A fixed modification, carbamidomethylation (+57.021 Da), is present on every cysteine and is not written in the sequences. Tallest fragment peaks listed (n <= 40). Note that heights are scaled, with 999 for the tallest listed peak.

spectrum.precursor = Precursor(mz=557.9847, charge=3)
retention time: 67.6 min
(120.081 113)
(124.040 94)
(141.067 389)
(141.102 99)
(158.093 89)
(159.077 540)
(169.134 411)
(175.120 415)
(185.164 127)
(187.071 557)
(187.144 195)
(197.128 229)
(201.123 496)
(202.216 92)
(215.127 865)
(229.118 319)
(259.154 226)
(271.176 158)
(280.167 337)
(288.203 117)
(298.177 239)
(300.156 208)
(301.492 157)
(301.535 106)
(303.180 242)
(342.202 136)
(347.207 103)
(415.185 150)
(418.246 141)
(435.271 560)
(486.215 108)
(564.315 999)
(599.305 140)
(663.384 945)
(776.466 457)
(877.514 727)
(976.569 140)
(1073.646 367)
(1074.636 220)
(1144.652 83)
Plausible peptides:
1) GELDIAPVTLVEFLR [0.99]
Precursor mass error: +4.7 ppm
Matched intensity: 73%
Bond coverage: 11 of 14
Observed mass: 1670.932 Da
Order not fixed by the main ion series: G1-E2, I5-A6, P7-V8
Fragment ions:
(120.081 113) immonium F
(124.040 94) ?
(141.067 389) ?
(141.102 99) ?
(158.093 89) y1-NH3+
(159.077 540) a2+
(169.134 411) internal PV-CO
(175.120 415) y1+
(185.164 127) ?
(187.071 557) b2+
(187.144 195) ?
(197.128 229) internal PV
(201.123 496) internal VT
(202.216 92) ?
(215.127 865) ?
(229.118 319) internal LD
(259.154 226) ?
(271.176 158) y2-NH3+
(280.167 337) internal PVT-H2O
(288.203 117) y2+
(298.177 239) internal PVT
(300.156 208) b3+
(301.492 157) ?
(301.535 106) ?
(303.180 242) ?
(342.202 136) internal LDI
(347.207 103) ?
(415.185 150) b4+
(418.246 141) y3-NH3+
(435.271 560) y3+
(486.215 108) ?
(564.315 999) y4+
(599.305 140) b6+
(663.384 945) y5+
(776.466 457) y6+
(877.514 727) y7+
(976.569 140) ?
(1073.646 367) y9+
(1074.636 220) ?
(1144.652 83) ?

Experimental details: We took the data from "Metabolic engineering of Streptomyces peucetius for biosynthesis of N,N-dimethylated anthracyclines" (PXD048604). The sample derives from Streptomyces peucetius subsp. caesius. Enzyme used for proteolysis: trypsin. The peptide ions were fragmented by HCD; the mass spectrometer was Q Exactive HF.